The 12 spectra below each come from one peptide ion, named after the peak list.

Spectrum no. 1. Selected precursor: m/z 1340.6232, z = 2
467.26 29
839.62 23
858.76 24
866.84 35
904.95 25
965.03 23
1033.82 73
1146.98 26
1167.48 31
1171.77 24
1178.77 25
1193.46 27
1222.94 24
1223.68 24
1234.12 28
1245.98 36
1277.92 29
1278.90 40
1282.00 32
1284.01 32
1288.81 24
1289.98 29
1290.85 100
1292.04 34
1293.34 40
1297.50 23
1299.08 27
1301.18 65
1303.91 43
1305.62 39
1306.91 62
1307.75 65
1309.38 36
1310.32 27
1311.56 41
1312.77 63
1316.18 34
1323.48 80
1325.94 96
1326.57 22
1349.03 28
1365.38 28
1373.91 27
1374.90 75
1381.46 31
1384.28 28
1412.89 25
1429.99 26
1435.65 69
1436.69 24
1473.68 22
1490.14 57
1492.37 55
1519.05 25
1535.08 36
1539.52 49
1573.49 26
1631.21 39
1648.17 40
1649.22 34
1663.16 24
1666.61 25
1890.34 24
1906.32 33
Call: [Acetyl]-ATDHAQQQQQQEVIEEEEVSSPK [fairly high, 90%]
Protein match: Small rubber particle protein (SELMODRAFT_146719, D8RFN9) | Location: 2-24 | Taxon: Selaginella moellendorffii | Observed mass: 2679.232 Da
Fragment ions:
467.26 29 b4
839.62 23 ?
858.76 24 ?
866.84 35 ?
904.95 25 ?
965.03 23 ?
1033.82 73 y9
1146.98 26 y10
1167.48 31 ?
1171.77 24 ?
1178.77 25 b10
1193.46 27 ?
1222.94 24 ?
1223.68 24 ?
1234.12 28 ?
1245.98 36 y11
1277.92 29 ?
1278.90 40 ?
1282.00 32 ?
1284.01 32 ?
1288.81 24 b11-H2O
1289.98 29 b11-NH3
1290.85 100 ?
1292.04 34 ?
1293.34 40 ?
1297.50 23 ?
1299.08 27 ?
1301.18 65 ?
1303.91 43 ?
1305.62 39 ?
1306.91 62 b11
1307.75 65 ?
1309.38 36 ?
1310.32 27 ?
1311.56 41 ?
1312.77 63 ?
1316.18 34 ?
1323.48 80 ?
1325.94 96 ?
1326.57 22 ?
1349.03 28 ?
1365.38 28 ?
1373.91 27 ?
1374.90 75 y12
1381.46 31 ?
1384.28 28 ?
1412.89 25 ?
1429.99 26 ?
1435.65 69 ?
1436.69 24 ?
1473.68 22 ?
1490.14 57 ?
1492.37 55 ?
1519.05 25 ?
1535.08 36 b13
1539.52 49 ?
1573.49 26 ?
1631.21 39 y14
1648.17 40 b14
1649.22 34 b14 isotope
1663.16 24 ?
1666.61 25 ?
1890.34 24 ?
1906.32 33 b16

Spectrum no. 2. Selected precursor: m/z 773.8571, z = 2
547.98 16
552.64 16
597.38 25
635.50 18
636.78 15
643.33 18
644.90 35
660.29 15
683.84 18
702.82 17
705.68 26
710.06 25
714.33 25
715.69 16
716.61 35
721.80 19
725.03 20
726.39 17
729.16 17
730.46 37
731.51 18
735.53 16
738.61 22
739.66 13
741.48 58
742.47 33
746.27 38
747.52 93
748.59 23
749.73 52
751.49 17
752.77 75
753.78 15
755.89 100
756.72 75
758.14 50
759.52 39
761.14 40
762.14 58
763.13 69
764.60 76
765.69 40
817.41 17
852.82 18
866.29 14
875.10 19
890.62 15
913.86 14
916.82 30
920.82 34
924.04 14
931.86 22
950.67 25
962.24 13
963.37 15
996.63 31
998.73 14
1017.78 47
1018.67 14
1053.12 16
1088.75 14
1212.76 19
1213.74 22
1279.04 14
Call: HIQGDRQDFDGMK [fairly high, 90%]
Observed mass: 1545.700 Da
Fragment ions:
547.98 16 ?
552.64 16 ?
597.38 25 y5
635.50 18 ?
636.78 15 ?
643.33 18 ?
644.90 35 ?
660.29 15 ?
683.84 18 ?
702.82 17 ?
705.68 26 ?
710.06 25 ?
714.33 25 ?
715.69 16 ?
716.61 35 ?
721.80 19 ?
725.03 20 ?
726.39 17 ?
729.16 17 ?
730.46 37 ?
731.51 18 ?
735.53 16 ?
738.61 22 ?
739.66 13 ?
741.48 58 ?
742.47 33 ?
746.27 38 ?
747.52 93 ?
748.59 23 ?
749.73 52 ?
751.49 17 ?
752.77 75 ?
753.78 15 ?
755.89 100 ?
756.72 75 ?
758.14 50 ?
759.52 39 ?
761.14 40 ?
762.14 58 ?
763.13 69 ?
764.60 76 precursor-H2O++
765.69 40 ?
817.41 17 b7-H2O
852.82 18 ?
866.29 14 ?
875.10 19 ?
890.62 15 ?
913.86 14 ?
916.82 30 ?
920.82 34 ?
924.04 14 ?
931.86 22 ?
950.67 25 ?
962.24 13 ?
963.37 15 ?
996.63 31 y8
998.73 14 ?
1017.78 47 ?
1018.67 14 ?
1053.12 16 ?
1088.75 14 ?
1212.76 19 ?
1213.74 22 ?
1279.04 14 ?

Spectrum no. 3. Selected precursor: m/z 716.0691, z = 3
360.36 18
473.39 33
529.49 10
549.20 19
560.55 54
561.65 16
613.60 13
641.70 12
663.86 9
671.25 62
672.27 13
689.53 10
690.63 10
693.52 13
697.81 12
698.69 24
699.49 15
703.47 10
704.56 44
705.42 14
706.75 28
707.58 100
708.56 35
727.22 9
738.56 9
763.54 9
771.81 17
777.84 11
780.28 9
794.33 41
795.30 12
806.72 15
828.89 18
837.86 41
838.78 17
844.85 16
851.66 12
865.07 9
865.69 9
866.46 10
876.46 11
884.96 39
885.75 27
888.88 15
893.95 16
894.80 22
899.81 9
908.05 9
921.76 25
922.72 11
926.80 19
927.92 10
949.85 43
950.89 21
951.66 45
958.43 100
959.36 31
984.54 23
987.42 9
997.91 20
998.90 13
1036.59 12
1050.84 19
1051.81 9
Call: VLDKPFLLAVEDVFSIQGR [high, 99%]
Protein match: Elongation factor Tu (SELMODRAFT_153081, D8S6G0) | Location: 206-224 | Taxon: Selaginella moellendorffii | Observed mass: 2145.185 Da
Fragment ions:
360.36 18 y3
473.39 33 y4
529.49 10 ?
549.20 19 b10++
560.55 54 y5
561.65 16 y5 isotope
613.60 13 b11++
641.70 12 ?
663.86 9 ?
671.25 62 b12++
672.27 13 ?
689.53 10 ?
690.63 10 ?
693.52 13 ?
697.81 12 ?
698.69 24 ?
699.49 15 ?
703.47 10 ?
704.56 44 ?
705.42 14 ?
706.75 28 ?
707.58 100 y6
708.56 35 y6 isotope
727.22 9 ?
738.56 9 ?
763.54 9 ?
771.81 17 ?
777.84 11 ?
780.28 9 ?
794.33 41 b14++
795.30 12 ?
806.72 15 y7
828.89 18 ?
837.86 41 b15++
838.78 17 ?
844.85 16 ?
851.66 12 ?
865.07 9 ?
865.69 9 ?
866.46 10 ?
876.46 11 ?
884.96 39 ?
885.75 27 ?
888.88 15 ?
893.95 16 ?
894.80 22 ?
899.81 9 ?
908.05 9 ?
921.76 25 y8
922.72 11 y8 isotope
926.80 19 b8
927.92 10 b8 isotope
949.85 43 ?
950.89 21 ?
951.66 45 ?
958.43 100 b17++
959.36 31 ?
984.54 23 ?
987.42 9 ?
997.91 20 b9
998.90 13 b9 isotope
1036.59 12 ?
1050.84 19 y9
1051.81 9 y9 isotope

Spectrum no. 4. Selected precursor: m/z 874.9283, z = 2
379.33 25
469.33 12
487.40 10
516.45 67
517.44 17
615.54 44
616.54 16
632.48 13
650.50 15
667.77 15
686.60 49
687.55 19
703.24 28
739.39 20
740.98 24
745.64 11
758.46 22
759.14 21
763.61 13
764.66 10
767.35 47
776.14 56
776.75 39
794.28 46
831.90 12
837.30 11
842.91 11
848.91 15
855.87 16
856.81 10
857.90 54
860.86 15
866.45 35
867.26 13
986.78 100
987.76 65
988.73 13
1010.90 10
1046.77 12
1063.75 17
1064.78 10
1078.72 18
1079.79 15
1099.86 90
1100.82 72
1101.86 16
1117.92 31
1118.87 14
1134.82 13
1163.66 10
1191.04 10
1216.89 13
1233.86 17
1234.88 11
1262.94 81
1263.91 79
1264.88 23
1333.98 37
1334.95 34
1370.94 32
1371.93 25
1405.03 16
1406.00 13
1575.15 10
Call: SEQAAYLNWAVHGFR [high, 99%]
Observed mass: 1747.842 Da
Fragment ions:
379.33 25 y3
469.33 12 ?
487.40 10 b5
516.45 67 y4
517.44 17 y4 isotope
615.54 44 y5
616.54 16 y5 isotope
632.48 13 b6-H2O
650.50 15 b6
667.77 15 y11++
686.60 49 y6
687.55 19 y6 isotope
703.24 28 y12++
739.39 20 ?
740.98 24 ?
745.64 11 b7-H2O
758.46 22 ?
759.14 21 ?
763.61 13 b7
764.66 10 ?
767.35 47 y13++
776.14 56 ?
776.75 39 ?
794.28 46 ?
831.90 12 y14++
837.30 11 ?
842.91 11 ?
848.91 15 ?
855.87 16 ?
856.81 10 ?
857.90 54 ?
860.86 15 ?
866.45 35 ?
867.26 13 ?
986.78 100 y8
987.76 65 y8 isotope
988.73 13 ?
1010.90 10 ?
1046.77 12 b9-NH3
1063.75 17 b9
1064.78 10 b9 isotope
1078.72 18 ?
1079.79 15 ?
1099.86 90 y9
1100.82 72 y9 isotope
1101.86 16 ?
1117.92 31 ?
1118.87 14 ?
1134.82 13 b10
1163.66 10 ?
1191.04 10 ?
1216.89 13 b11-NH3
1233.86 17 b11
1234.88 11 b11 isotope
1262.94 81 y10
1263.91 79 y10 isotope
1264.88 23 ?
1333.98 37 y11
1334.95 34 y11 isotope
1370.94 32 b12
1371.93 25 b12 isotope
1405.03 16 y12
1406.00 13 y12 isotope
1575.15 10 ?

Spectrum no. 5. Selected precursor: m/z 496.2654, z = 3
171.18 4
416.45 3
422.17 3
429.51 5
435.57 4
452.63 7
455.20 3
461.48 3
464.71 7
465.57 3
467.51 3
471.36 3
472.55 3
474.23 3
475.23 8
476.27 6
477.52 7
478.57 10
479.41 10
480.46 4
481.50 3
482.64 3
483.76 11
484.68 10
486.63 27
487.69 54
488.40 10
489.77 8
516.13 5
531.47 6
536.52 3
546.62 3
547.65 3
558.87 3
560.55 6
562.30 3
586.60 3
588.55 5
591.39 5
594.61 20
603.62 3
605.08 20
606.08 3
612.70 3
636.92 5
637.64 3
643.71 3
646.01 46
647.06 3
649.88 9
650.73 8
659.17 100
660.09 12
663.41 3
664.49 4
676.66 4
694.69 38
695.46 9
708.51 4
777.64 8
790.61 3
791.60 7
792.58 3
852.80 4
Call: VAEADKQDVDVAVK [fairly high, 90%]
Observed mass: 1485.774 Da
Fragment ions:
171.18 4 b2
416.45 3 ?
422.17 3 ?
429.51 5 ?
435.57 4 ?
452.63 7 ?
455.20 3 ?
461.48 3 ?
464.71 7 ?
465.57 3 ?
467.51 3 ?
471.36 3 ?
472.55 3 ?
474.23 3 ?
475.23 8 ?
476.27 6 ?
477.52 7 ?
478.57 10 b9++
479.41 10 ?
480.46 4 ?
481.50 3 ?
482.64 3 ?
483.76 11 ?
484.68 10 ?
486.63 27 ?
487.69 54 ?
488.40 10 ?
489.77 8 ?
516.13 5 ?
531.47 6 ?
536.52 3 ?
546.62 3 ?
547.65 3 ?
558.87 3 y10++
560.55 6 ?
562.30 3 ?
586.60 3 ?
588.55 5 ?
591.39 5 ?
594.61 20 y11++
603.62 3 ?
605.08 20 ?
606.08 3 ?
612.70 3 ?
636.92 5 ?
637.64 3 ?
643.71 3 ?
646.01 46 ?
647.06 3 ?
649.88 9 y12-H2O++
650.73 8 ?
659.17 100 y12++
660.09 12 ?
663.41 3 ?
664.49 4 ?
676.66 4 ?
694.69 38 y13++
695.46 9 ?
708.51 4 ?
777.64 8 ?
790.61 3 ?
791.60 7 ?
792.58 3 ?
852.80 4 ?

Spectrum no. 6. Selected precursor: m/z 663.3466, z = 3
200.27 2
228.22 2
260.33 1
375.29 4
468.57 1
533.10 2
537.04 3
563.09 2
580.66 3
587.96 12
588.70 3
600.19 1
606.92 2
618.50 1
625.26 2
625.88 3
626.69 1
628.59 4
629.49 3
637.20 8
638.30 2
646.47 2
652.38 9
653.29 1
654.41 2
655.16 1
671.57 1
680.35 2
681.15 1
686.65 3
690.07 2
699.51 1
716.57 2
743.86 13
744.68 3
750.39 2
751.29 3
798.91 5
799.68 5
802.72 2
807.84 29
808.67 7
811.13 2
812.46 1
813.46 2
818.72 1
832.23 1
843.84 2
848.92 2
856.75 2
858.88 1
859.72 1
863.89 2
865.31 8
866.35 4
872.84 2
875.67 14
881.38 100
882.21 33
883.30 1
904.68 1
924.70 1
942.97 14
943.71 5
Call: NLFQNVISHPQFTSDIK [high, 99%]
Protein match: protein-serine/threonine phosphatase (SELMODRAFT_146683, D8RFG6) | Location: 71-87 | Taxon: Selaginella moellendorffii | Observed mass: 1987.018 Da
Fragment ions:
200.27 2 ?
228.22 2 b2
260.33 1 ?
375.29 4 ?
468.57 1 ?
533.10 2 ?
537.04 3 y9++
563.09 2 ?
580.66 3 ?
587.96 12 y15+++
588.70 3 ?
600.19 1 ?
606.92 2 ?
618.50 1 ?
625.26 2 ?
625.88 3 ?
626.69 1 ?
628.59 4 ?
629.49 3 ?
637.20 8 y11++
638.30 2 ?
646.47 2 ?
652.38 9 ?
653.29 1 ?
654.41 2 ?
655.16 1 ?
671.57 1 ?
680.35 2 ?
681.15 1 ?
686.65 3 y12++
690.07 2 ?
699.51 1 ?
716.57 2 ?
743.86 13 y13++
744.68 3 ?
750.39 2 ?
751.29 3 ?
798.91 5 ?
799.68 5 ?
802.72 2 ?
807.84 29 y14++ or b14++
808.67 7 ?
811.13 2 ?
812.46 1 ?
813.46 2 ?
818.72 1 ?
832.23 1 ?
843.84 2 ?
848.92 2 ?
856.75 2 ?
858.88 1 ?
859.72 1 ?
863.89 2 ?
865.31 8 ?
866.35 4 ?
872.84 2 ?
875.67 14 ?
881.38 100 y15++
882.21 33 ?
883.30 1 ?
904.68 1 ?
924.70 1 ?
942.97 14 ?
943.71 5 ?

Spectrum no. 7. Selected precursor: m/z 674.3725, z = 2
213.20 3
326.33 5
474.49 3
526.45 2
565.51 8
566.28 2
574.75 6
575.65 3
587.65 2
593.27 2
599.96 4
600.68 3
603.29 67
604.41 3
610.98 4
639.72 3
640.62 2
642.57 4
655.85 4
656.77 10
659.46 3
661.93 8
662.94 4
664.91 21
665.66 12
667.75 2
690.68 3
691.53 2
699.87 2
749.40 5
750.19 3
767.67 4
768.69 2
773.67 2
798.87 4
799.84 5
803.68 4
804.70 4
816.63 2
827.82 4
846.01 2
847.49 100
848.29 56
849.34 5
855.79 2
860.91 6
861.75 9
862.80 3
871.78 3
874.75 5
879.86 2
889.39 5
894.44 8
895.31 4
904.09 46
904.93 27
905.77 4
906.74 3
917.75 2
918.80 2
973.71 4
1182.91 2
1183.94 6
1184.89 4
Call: AGFVVTMPDLVAK [fairly high, 90%]
Observed mass: 1346.730 Da
Fragment ions:
213.20 3 ?
326.33 5 ?
474.49 3 ?
526.45 2 ?
565.51 8 ?
566.28 2 ?
574.75 6 ?
575.65 3 ?
587.65 2 ?
593.27 2 ?
599.96 4 ?
600.68 3 ?
603.29 67 ?
604.41 3 ?
610.98 4 ?
639.72 3 ?
640.62 2 ?
642.57 4 ?
655.85 4 ?
656.77 10 ?
659.46 3 ?
661.93 8 ?
662.94 4 ?
664.91 21 precursor-H2O++
665.66 12 ?
667.75 2 ?
690.68 3 ?
691.53 2 ?
699.87 2 ?
749.40 5 ?
750.19 3 ?
767.67 4 ?
768.69 2 ?
773.67 2 ?
798.87 4 ?
799.84 5 ?
803.68 4 ?
804.70 4 ?
816.63 2 ?
827.82 4 ?
846.01 2 ?
847.49 100 ?
848.29 56 ?
849.34 5 ?
855.79 2 ?
860.91 6 ?
861.75 9 ?
862.80 3 ?
871.78 3 ?
874.75 5 ?
879.86 2 ?
889.39 5 ?
894.44 8 ?
895.31 4 ?
904.09 46 ?
904.93 27 ?
905.77 4 ?
906.74 3 ?
917.75 2 ?
918.80 2 ?
973.71 4 ?
1182.91 2 ?
1183.94 6 ?
1184.89 4 ?

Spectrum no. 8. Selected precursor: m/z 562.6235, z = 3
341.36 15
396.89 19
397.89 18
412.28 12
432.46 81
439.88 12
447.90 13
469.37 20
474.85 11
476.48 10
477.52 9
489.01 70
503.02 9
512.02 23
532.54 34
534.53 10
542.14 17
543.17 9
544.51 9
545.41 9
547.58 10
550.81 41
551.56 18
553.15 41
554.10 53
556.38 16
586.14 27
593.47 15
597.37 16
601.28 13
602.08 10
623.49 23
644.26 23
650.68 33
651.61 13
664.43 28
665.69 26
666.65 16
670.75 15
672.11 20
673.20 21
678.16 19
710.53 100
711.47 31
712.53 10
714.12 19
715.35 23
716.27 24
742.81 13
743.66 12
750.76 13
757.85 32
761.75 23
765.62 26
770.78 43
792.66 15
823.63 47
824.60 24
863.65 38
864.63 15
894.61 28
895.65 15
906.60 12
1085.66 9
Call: GHVDALAQAISM[Oxidation]ESLK [high, 99%]
Observed mass: 1684.849 Da
Fragment ions:
341.36 15 ?
396.89 19 b8++
397.89 18 ?
412.28 12 ?
432.46 81 b9++
439.88 12 ?
447.90 13 y8++
469.37 20 ?
474.85 11 ?
476.48 10 y4
477.52 9 ?
489.01 70 b10++
503.02 9 ?
512.02 23 y9++
532.54 34 b11++
534.53 10 ?
542.14 17 ?
543.17 9 ?
544.51 9 ?
545.41 9 ?
547.58 10 y10++
550.81 41 ?
551.56 18 ?
553.15 41 ?
554.10 53 ?
556.38 16 ?
586.14 27 ?
593.47 15 b6
597.37 16 ?
601.28 13 ?
602.08 10 ?
623.49 23 y5
644.26 23 ?
650.68 33 ?
651.61 13 ?
664.43 28 b7
665.69 26 ?
666.65 16 ?
670.75 15 b13++
672.11 20 ?
673.20 21 ?
678.16 19 ?
710.53 100 y6
711.47 31 y6 isotope
712.53 10 ?
714.12 19 b14++
715.35 23 ?
716.27 24 ?
742.81 13 ?
743.66 12 ?
750.76 13 ?
757.85 32 ?
761.75 23 ?
765.62 26 ?
770.78 43 b15++
792.66 15 ?
823.63 47 y7
824.60 24 y7 isotope
863.65 38 b9
864.63 15 b9 isotope
894.61 28 y8
895.65 15 y8 isotope
906.60 12 ?
1085.66 9 ?

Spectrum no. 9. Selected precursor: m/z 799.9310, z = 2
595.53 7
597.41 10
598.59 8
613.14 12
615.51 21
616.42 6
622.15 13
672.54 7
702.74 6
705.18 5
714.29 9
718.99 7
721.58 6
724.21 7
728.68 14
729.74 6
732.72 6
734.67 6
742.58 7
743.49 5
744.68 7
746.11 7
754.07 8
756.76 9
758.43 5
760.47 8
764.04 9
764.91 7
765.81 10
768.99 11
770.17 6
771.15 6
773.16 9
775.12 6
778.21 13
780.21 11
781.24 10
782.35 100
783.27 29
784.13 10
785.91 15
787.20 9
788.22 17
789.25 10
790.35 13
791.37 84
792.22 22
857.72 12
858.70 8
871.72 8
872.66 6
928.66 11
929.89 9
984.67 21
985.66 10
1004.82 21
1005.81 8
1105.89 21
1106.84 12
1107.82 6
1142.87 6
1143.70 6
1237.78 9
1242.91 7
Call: ATLAHTFELPGGASVK [high, 99%]
Observed mass: 1597.847 Da
Fragment ions:
595.53 7 b6
597.41 10 ?
598.59 8 ?
613.14 12 ?
615.51 21 y7
616.42 6 y7 isotope
622.15 13 y12++
672.54 7 ?
702.74 6 ?
705.18 5 ?
714.29 9 y14++
718.99 7 ?
721.58 6 ?
724.21 7 ?
728.68 14 y8
729.74 6 y8 isotope
732.72 6 ?
734.67 6 ?
742.58 7 b7
743.49 5 ?
744.68 7 ?
746.11 7 ?
754.07 8 ?
756.76 9 ?
758.43 5 ?
760.47 8 ?
764.04 9 ?
764.91 7 ?
765.81 10 ?
768.99 11 ?
770.17 6 ?
771.15 6 ?
773.16 9 ?
775.12 6 ?
778.21 13 ?
780.21 11 ?
781.24 10 ?
782.35 100 ?
783.27 29 ?
784.13 10 ?
785.91 15 ?
787.20 9 ?
788.22 17 ?
789.25 10 ?
790.35 13 ?
791.37 84 precursor-H2O++
792.22 22 ?
857.72 12 y9
858.70 8 y9 isotope
871.72 8 b8
872.66 6 ?
928.66 11 ?
929.89 9 ?
984.67 21 b9
985.66 10 b9 isotope
1004.82 21 y10
1005.81 8 y10 isotope
1105.89 21 y11
1106.84 12 y11 isotope
1107.82 6 ?
1142.87 6 ?
1143.70 6 ?
1237.78 9 ?
1242.91 7 y12

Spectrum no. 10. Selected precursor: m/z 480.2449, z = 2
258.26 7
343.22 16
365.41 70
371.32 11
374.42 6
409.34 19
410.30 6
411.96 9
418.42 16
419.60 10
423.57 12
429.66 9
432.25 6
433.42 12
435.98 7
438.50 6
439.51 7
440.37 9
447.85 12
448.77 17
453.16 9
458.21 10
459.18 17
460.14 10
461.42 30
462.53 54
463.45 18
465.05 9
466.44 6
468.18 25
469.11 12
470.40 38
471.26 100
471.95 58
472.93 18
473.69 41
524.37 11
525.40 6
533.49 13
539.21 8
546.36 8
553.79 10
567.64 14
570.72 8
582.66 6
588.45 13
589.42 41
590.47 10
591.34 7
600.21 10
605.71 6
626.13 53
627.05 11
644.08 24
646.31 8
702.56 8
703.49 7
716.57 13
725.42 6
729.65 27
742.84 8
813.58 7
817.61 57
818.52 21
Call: AADIQNEAK [fairly high, 95%]
Observed mass: 958.475 Da
Fragment ions:
258.26 7 b3
343.22 16 ?
365.41 70 ?
371.32 11 b4
374.42 6 ?
409.34 19 y7++
410.30 6 ?
411.96 9 ?
418.42 16 ?
419.60 10 ?
423.57 12 ?
429.66 9 ?
432.25 6 ?
433.42 12 ?
435.98 7 ?
438.50 6 ?
439.51 7 ?
440.37 9 ?
447.85 12 ?
448.77 17 ?
453.16 9 ?
458.21 10 ?
459.18 17 ?
460.14 10 ?
461.42 30 y4
462.53 54 ?
463.45 18 ?
465.05 9 ?
466.44 6 ?
468.18 25 ?
469.11 12 ?
470.40 38 ?
471.26 100 precursor-H2O++
471.95 58 ?
472.93 18 ?
473.69 41 ?
524.37 11 ?
525.40 6 ?
533.49 13 ?
539.21 8 ?
546.36 8 ?
553.79 10 ?
567.64 14 ?
570.72 8 ?
582.66 6 ?
588.45 13 ?
589.42 41 y5
590.47 10 y5 isotope
591.34 7 ?
600.21 10 ?
605.71 6 ?
626.13 53 ?
627.05 11 ?
644.08 24 ?
646.31 8 ?
702.56 8 y6
703.49 7 ?
716.57 13 ?
725.42 6 b7-NH3
729.65 27 ?
742.84 8 ?
813.58 7 b8
817.61 57 y7
818.52 21 y7 isotope

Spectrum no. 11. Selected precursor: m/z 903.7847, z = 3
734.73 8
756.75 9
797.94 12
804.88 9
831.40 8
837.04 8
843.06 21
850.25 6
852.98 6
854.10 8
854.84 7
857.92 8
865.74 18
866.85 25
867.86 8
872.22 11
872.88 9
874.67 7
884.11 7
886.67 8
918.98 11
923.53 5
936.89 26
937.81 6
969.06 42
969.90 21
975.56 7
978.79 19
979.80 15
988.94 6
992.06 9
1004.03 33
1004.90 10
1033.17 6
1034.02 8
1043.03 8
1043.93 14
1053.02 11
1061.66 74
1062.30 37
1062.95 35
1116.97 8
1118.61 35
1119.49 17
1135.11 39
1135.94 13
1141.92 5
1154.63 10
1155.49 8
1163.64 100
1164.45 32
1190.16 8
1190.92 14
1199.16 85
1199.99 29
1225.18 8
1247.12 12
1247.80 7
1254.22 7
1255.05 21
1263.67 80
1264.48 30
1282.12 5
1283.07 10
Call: AIEAGFDGIELHSGNGYLMQQFLAK [fairly high, 90%]
Observed mass: 2708.332 Da
Fragment ions:
734.73 8 ?
756.75 9 b15++ or y20+++
797.94 12 ?
804.88 9 ?
831.40 8 ?
837.04 8 ?
843.06 21 ?
850.25 6 ?
852.98 6 ?
854.10 8 y15++
854.84 7 ?
857.92 8 ?
865.74 18 ?
866.85 25 b17++
867.86 8 ?
872.22 11 ?
872.88 9 ?
874.67 7 ?
884.11 7 ?
886.67 8 ?
918.98 11 ?
923.53 5 ?
936.89 26 ?
937.81 6 ?
969.06 42 ?
969.90 21 ?
975.56 7 ?
978.79 19 ?
979.80 15 ?
988.94 6 ?
992.06 9 ?
1004.03 33 ?
1004.90 10 ?
1033.17 6 ?
1034.02 8 ?
1043.03 8 ?
1043.93 14 ?
1053.02 11 ?
1061.66 74 ?
1062.30 37 ?
1062.95 35 ?
1116.97 8 ?
1118.61 35 ?
1119.49 17 ?
1135.11 39 ?
1135.94 13 ?
1141.92 5 ?
1154.63 10 ?
1155.49 8 ?
1163.64 100 ?
1164.45 32 ?
1190.16 8 ?
1190.92 14 ?
1199.16 85 ?
1199.99 29 ?
1225.18 8 ?
1247.12 12 ?
1247.80 7 ?
1254.22 7 ?
1255.05 21 ?
1263.67 80 ?
1264.48 30 ?
1282.12 5 b24++
1283.07 10 ?

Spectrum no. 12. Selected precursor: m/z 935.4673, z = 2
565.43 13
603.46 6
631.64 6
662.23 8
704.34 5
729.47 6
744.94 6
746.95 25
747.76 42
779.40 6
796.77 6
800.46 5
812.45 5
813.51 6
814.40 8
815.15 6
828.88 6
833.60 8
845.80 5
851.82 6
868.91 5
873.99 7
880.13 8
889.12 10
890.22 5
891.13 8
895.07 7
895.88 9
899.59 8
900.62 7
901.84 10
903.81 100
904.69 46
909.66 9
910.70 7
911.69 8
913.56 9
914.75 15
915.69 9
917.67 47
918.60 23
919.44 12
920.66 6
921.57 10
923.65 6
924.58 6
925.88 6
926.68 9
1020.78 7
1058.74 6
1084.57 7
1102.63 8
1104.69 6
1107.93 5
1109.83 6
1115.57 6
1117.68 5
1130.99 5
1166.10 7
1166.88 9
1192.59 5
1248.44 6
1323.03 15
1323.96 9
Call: TLVSFGVM[Oxidation]ADSDKEQVK [fairly high, 90%]
Observed mass: 1868.920 Da
Fragment ions:
565.43 13 ?
603.46 6 ?
631.64 6 y5
662.23 8 y12++
704.34 5 ?
729.47 6 ?
744.94 6 ?
746.95 25 ?
747.76 42 ?
779.40 6 ?
796.77 6 ?
800.46 5 ?
812.45 5 ?
813.51 6 ?
814.40 8 ?
815.15 6 ?
828.88 6 ?
833.60 8 ?
845.80 5 ?
851.82 6 b8
868.91 5 ?
873.99 7 ?
880.13 8 ?
889.12 10 ?
890.22 5 ?
891.13 8 ?
895.07 7 ?
895.88 9 ?
899.59 8 ?
900.62 7 ?
901.84 10 ?
903.81 100 ?
904.69 46 ?
909.66 9 ?
910.70 7 ?
911.69 8 ?
913.56 9 ?
914.75 15 ?
915.69 9 ?
917.67 47 ?
918.60 23 ?
919.44 12 ?
920.66 6 ?
921.57 10 ?
923.65 6 ?
924.58 6 ?
925.88 6 ?
926.68 9 precursor-H2O++
1020.78 7 ?
1058.74 6 ?
1084.57 7 ?
1102.63 8 ?
1104.69 6 ?
1107.93 5 ?
1109.83 6 ?
1115.57 6 ?
1117.68 5 ?
1130.99 5 ?
1166.10 7 ?
1166.88 9 y10
1192.59 5 ?
1248.44 6 ?
1323.03 15 y12
1323.96 9 y12 isotope

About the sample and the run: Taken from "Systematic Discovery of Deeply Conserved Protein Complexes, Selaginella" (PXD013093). Sample organism: Selaginella moellendorffii. Proteins were digested with trypsin. Acquisition instrument: Orbitrap Fusion Lumos. Fragment masses are of low resolution, good to about 0.5 m/z.